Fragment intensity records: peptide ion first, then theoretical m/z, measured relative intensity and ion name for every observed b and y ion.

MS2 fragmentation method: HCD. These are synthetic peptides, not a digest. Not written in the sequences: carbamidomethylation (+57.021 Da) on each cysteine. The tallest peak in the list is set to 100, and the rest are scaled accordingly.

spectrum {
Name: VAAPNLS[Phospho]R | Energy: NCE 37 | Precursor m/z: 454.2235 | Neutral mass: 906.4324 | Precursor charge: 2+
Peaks
171.113 [100] b2
175.119 [12] y1
242.150 [7] b3
333.652 [3] y5^2
666.297 [5] y5
737.334 [1] y6
808.371 [2] y7
}

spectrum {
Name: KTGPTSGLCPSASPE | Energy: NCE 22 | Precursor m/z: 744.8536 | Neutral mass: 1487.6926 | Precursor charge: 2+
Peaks
245.113 [100] y2
332.145 [22] y3
403.182 [1] y4
485.272 [1] b5
572.304 [2] b6
579.285 [3] b12^2
587.267 [14] y6
622.801 [13] b13^2
671.327 [5] b14^2
742.409 [6] b8
747.298 [5] y7
902.440 [15] b9
1086.525 [3] b11
1157.562 [15] b12
1244.594 [54] b13
}

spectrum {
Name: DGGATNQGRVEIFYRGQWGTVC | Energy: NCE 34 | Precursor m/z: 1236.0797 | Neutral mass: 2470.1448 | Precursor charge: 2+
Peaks
179.048 [9] y1
230.077 [4] b3
278.117 [5] y2
301.114 [3] b4
622.265 [5] y5
832.911 [3] b15^2
857.386 [4] b9
861.421 [3] b16^2
885.941 [2] y14^2
914.452 [3] y15^2
956.454 [3] b10
963.447 [3] y8
978.481 [3] y16^2
1018.490 [3] b18^2
1085.497 [7] b11
1086.026 [2] y18^2
1097.525 [4] b20^2
1126.510 [5] y9
1147.059 [7] b21^2
1178.566 [100] y21^2
1198.581 [4] b12
1273.578 [8] y10
1345.650 [6] b13
1386.662 [10] y11
1515.705 [7] y12
1614.773 [8] y13
}

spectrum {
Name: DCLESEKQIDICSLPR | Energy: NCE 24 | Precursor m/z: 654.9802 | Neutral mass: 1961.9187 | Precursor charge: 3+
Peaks
175.119 [4] y1
272.172 [15] y2
276.065 [71] b2
316.663 [15] y5^2
373.205 [13] y6^2
385.256 [8] y3
389.149 [17] b3
430.718 [4] y7^2
472.288 [40] y4
487.260 [4] y8^2
495.713 [12] b8^2
518.192 [12] b4
552.255 [8] b9^2
609.769 [35] b10^2
615.337 [13] y10^2
632.318 [81] y5
666.311 [10] b11^2
679.858 [12] y11^2
723.375 [52] y12^2
734.266 [4] b6
745.403 [29] y6
787.896 [79] y13^2
844.438 [100] y14^2
860.429 [52] y7
862.361 [8] b7
973.514 [10] y8
990.420 [23] b8
1101.572 [8] y9
1103.504 [10] b9
1218.531 [23] b10
1331.615 [6] b11
}

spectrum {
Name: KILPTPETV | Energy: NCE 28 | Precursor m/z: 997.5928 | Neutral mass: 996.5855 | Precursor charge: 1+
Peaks
219.134 [3] y2
355.270 [8] b3
445.229 [66] y4
452.323 [2] b4
546.277 [6] y5
553.371 [29] b5
643.330 [100] y6
756.414 [31] y7
779.466 [11] b7
880.514 [8] b8
}

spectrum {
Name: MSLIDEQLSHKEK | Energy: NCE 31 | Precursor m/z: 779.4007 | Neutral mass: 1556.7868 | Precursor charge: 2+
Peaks
147.113 [13] y1
219.080 [33] b2
276.155 [16] y2
332.164 [54] b3
404.250 [19] y3
445.248 [9] b4
499.767 [6] y8^2
541.309 [24] y4
557.280 [9] y9^2
560.275 [9] b5
613.822 [32] y10^2
628.341 [38] y5
641.827 [2] b11^2
670.364 [38] y11^2
689.317 [3] b6
706.348 [18] b12^2
713.880 [34] y12^2
741.425 [21] y6
817.376 [6] b7
869.484 [17] y7
930.460 [3] b8
998.527 [33] y8
1113.553 [100] y9
1154.551 [3] b10
1226.638 [43] y10
1282.646 [9] b11
1339.722 [11] y11
1411.689 [3] b12
1426.754 [8] y12
}

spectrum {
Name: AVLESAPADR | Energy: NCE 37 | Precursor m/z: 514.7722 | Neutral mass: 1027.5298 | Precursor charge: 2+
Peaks
171.113 [67] b2
175.119 [51] y1
284.197 [12] b3
290.146 [3] y2
361.183 [3] y3
413.239 [1] b4
458.236 [57] y4
529.273 [22] y5
616.305 [100] y6
745.348 [52] y7
858.432 [40] y8
}

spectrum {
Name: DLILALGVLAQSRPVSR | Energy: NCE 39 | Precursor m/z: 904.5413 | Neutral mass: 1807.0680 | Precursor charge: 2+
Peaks
175.119 [49] y1
229.118 [99] b2
342.202 [100] b3
455.286 [27] b4
458.272 [40] y4
526.324 [23] b5
585.341 [10] y11^2
641.883 [6] y12^2
696.429 [6] b7
733.944 [12] y14^2
790.486 [8] y15^2
847.028 [39] y16^2
900.501 [6] y8
1013.585 [22] y9
1169.675 [20] y11
1282.759 [9] y12
1353.796 [8] y13
}

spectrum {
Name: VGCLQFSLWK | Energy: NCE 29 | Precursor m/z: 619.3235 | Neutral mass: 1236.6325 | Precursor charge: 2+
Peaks
147.113 [31] y1
157.097 [23] b2
317.128 [85] b3
333.192 [52] y2
430.212 [10] b4
446.276 [15] y3
461.263 [4] y7^2
533.308 [41] y4
541.279 [34] y8^2
558.270 [6] b5
569.789 [5] y9^2
680.377 [76] y5
705.339 [3] b6
808.435 [100] y6
905.455 [4] b8
921.519 [88] y7
1081.550 [29] y8
1091.534 [2] b9
1138.571 [90] y9
}

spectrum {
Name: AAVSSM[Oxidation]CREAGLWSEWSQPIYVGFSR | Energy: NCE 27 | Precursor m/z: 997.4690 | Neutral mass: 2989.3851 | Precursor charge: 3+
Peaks
143.081 [4] b2
175.119 [20] y1
242.150 [12] b3
262.151 [3] y2
329.182 [3] b4
409.219 [3] y3
466.241 [25] y4
469.758 [7] y8^2
565.309 [11] y5
568.745 [4] b11^2
625.287 [4] b12^2
718.326 [8] b13^2
728.373 [17] y6
761.842 [4] b14^2
826.364 [4] b15^2
841.457 [3] y7
919.403 [4] b16^2
938.509 [100] y8
962.919 [5] b17^2
1066.568 [16] y9
1079.461 [7] b10
1136.482 [32] b11
1153.600 [36] y10
1249.566 [22] b12
1291.594 [8] b23^2
1339.679 [13] y11
1375.129 [4] y23^2
1435.646 [12] b13
1468.722 [5] y12
1555.754 [9] y13
1651.720 [11] b15
}

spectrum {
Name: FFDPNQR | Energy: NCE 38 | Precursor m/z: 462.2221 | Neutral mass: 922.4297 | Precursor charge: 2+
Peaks
175.119 [8] y1
257.640 [4] y4^2
295.144 [3] b2
303.178 [3] y2
417.220 [4] y3
514.273 [100] y4
629.300 [9] y5
776.369 [4] y6
}

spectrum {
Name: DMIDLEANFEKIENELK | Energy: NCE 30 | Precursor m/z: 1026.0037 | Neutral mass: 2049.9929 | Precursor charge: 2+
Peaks
147.113 [13] y1
247.075 [100] b2
260.197 [28] y2
360.159 [32] b3
389.239 [7] y3
475.186 [97] b4
503.282 [35] y4
588.270 [28] b5
632.325 [62] y5
717.312 [34] b6
732.372 [9] y12^2
745.409 [48] y6
788.349 [17] b7
788.914 [18] y13^2
846.428 [20] y14^2
902.970 [18] y15^2
1263.658 [85] y10
1334.695 [83] y11
1463.738 [68] y12
1576.822 [16] y13
1691.849 [27] y14
}

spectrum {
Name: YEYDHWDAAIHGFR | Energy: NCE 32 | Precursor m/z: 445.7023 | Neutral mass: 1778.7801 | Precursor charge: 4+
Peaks
175.119 [24] y1
258.638 [96] y4^2
293.113 [11] b2
296.156 [4] y8^3
315.180 [12] y5^2
322.187 [8] y2
350.698 [6] y6^2
379.209 [98] y3
386.217 [18] y7^2
403.869 [23] y10^3
442.211 [10] y11^3
443.730 [9] y8^2
496.565 [13] y12^3
516.268 [100] y4
536.770 [11] y9^2
539.580 [5] y13^3
605.299 [9] y10^2
629.352 [18] y5
662.813 [5] y11^2
700.389 [8] y6
708.262 [1] b5
771.426 [8] y7
886.453 [13] y8
1072.532 [6] y9
1151.443 [1] b9
}

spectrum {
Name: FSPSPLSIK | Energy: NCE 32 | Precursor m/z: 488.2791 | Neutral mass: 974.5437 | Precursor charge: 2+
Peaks
147.113 [13] y1
235.108 [33] b2
260.197 [8] y2
279.186 [10] y5^2
322.703 [3] y6^2
347.229 [13] y3
371.229 [95] y7^2
414.745 [4] y8^2
460.313 [4] y4
557.366 [99] y5
644.398 [42] y6
741.451 [100] y7
828.483 [13] y8
}